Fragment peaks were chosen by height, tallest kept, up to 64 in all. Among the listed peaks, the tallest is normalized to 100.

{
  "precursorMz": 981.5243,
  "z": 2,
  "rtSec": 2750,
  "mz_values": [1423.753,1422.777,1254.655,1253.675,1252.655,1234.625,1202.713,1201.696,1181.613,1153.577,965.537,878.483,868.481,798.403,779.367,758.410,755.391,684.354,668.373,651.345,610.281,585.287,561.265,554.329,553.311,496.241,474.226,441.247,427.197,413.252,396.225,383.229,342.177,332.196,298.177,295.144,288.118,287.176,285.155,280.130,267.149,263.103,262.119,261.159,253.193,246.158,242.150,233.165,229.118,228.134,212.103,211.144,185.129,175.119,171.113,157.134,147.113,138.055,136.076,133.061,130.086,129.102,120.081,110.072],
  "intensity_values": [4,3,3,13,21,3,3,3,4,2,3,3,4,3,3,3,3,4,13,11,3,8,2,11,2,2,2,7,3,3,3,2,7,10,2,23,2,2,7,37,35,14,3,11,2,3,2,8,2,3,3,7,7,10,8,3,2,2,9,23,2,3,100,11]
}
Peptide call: VGQGVINPLSSEAVALFFN
How sure: near certain
Calculated monoisotopic mass: 1961.0258 Da; Error: +4.2 ppm; Matched intensity: 78%; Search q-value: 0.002; Source protein: Scleritin (I1VRM5); Location: 37-55; Precursor neutral mass: 1961.034 Da
Labelled peaks: 133.061 (y1) | 280.130 (y2) | 427.197 (y3) | 285.155 (b3) | 342.177 (b4) | 441.247 (b5) | 554.329 (b6) | 668.373 (b7) | 965.537 (b10) | 1181.613 (b12) | 1252.655 (b13) | 1422.777 (b15) | 262.119 (y2-H2O) | 263.103 (y2-NH3) | 267.149 (b3-H2O) | 651.345 (b7-NH3) | 1234.625 (b13-H2O) | 129.102 (a2) | 413.252 (a5) | 157.134 (int. AL-CO) | 171.113 (int. AV) | 185.129 (int. AL) | 211.144 (int. PL) | 212.103 (int. NP) | 228.134 (int. IN) | 233.165 (int. LF-CO) | 242.150 (int. AVA) | 261.159 (int. LF) | 288.118 (int. SEA) | 295.144 (int. FF) | 298.177 (int. PLS) | 332.196 (int. ALF) | 585.287 (int. PLSSEA) | 120.081 (immonium F)

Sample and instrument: organism=Corallium rubrum. Experimental condition: material: axial skeleton; extract: soluble organic matrix (acetic acid soluble); setting: aquarium-cultured colonies, 18 °C seawater. The enzyme used for digestion was trypsin. Spectra from Q Exactive HF.